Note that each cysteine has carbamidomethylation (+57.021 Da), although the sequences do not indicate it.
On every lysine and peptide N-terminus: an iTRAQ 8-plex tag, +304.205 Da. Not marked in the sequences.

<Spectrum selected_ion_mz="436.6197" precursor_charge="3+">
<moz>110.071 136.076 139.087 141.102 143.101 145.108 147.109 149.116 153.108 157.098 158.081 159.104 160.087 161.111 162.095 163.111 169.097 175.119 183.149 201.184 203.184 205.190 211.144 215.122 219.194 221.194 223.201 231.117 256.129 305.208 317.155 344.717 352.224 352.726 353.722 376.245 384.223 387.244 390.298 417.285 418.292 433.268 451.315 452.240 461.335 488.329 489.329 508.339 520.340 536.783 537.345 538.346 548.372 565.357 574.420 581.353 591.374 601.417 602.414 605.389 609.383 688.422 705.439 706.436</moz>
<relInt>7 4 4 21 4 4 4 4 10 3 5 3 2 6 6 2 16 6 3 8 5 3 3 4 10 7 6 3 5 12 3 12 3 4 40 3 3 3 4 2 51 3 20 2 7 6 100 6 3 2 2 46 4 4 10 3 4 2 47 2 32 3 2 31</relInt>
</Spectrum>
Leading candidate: LALPASK (99%)
Modified residues: only the fixed ones | Elemental formula: C46[13C]14H106N14[15N]2O15 | Theoretical neutral mass: 1306.8434 Da | Share of listed intensity explained: 72% | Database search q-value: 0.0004 | Source protein: Large ribosomal subunit protein uL11c (rpl11, A0T0C2) | Residues: 11-17 | Organism: Phaeodactylum tricornutum | Order taken from the database: none
Assigned peaks:
451.315,y1+
538.346,y2+
609.383,y3+
706.436,y4+
353.722,y4++
418.292,b1+
489.329,b2+
602.414,b3+
520.340,y2-H2O+
591.374,y3-H2O+
688.422,y4-H2O+
344.717,y4-H2O++
390.298,a1+
461.335,a2+
574.420,a3+
141.102,PA-CO internal
169.097,PA internal
183.149,LP-CO internal
211.144,LP internal
256.129,PAS internal
305.208,intact tag

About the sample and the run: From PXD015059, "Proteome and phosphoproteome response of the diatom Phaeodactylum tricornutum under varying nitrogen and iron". Sample species: Phaeodactylum tricornutum. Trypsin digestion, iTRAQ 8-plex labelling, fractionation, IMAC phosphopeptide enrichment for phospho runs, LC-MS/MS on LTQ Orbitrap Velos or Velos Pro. Sample conditions: material: cells. Protein cleavage by trypsin. What were the spectra measured on? LTQ Orbitrap Velos.